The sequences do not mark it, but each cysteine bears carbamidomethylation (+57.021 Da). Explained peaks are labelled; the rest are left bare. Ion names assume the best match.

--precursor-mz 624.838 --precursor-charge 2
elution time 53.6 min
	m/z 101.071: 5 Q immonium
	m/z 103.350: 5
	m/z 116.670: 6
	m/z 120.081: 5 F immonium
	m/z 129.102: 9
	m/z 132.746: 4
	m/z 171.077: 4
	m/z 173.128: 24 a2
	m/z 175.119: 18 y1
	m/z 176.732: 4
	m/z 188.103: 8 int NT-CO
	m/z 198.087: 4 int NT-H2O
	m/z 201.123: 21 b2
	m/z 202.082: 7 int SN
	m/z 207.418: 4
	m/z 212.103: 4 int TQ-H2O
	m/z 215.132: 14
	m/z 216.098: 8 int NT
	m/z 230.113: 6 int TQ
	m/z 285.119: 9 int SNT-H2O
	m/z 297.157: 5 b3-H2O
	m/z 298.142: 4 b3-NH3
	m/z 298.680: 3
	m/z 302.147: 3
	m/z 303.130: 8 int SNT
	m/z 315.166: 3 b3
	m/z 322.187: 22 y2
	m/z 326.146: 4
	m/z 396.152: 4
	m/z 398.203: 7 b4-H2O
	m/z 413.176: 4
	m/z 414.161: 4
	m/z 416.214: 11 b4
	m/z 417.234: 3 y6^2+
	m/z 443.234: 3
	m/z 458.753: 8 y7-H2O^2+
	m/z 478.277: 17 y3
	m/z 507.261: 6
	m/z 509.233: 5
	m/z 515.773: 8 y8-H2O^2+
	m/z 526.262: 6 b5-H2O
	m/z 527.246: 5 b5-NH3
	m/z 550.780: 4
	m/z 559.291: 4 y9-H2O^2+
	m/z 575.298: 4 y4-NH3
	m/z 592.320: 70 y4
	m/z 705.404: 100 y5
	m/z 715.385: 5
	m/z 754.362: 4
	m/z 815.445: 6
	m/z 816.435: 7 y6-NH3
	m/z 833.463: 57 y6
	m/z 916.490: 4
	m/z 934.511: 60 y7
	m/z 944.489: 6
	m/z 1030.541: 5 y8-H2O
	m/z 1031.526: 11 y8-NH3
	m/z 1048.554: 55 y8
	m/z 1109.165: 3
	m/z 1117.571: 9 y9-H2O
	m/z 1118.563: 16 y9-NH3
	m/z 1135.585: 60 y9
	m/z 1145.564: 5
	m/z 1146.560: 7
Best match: ISNTQLNK[+27.9949]FR
Confidence: highly likely, 90%
Other contenders: none
Matched intensity: 84% | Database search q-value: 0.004 | Neutral mass: 1247.661 Da | Residues whose order the peaks leave open: none

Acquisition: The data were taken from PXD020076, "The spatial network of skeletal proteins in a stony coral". The sample under study is from Stylophora pistillata. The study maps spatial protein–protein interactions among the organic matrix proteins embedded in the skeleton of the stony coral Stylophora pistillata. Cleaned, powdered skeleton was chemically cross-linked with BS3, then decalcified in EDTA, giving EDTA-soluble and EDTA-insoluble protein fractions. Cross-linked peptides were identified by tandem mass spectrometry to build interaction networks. Recorded for this sample: material: skeleton (cleaned skeletal powder); treatment: BS3 cross-linking; extract: EDTA-soluble skeletal organic matrix. Cleaved with trypsin. The mass spectrometer used for acquisition was Q Exactive HF.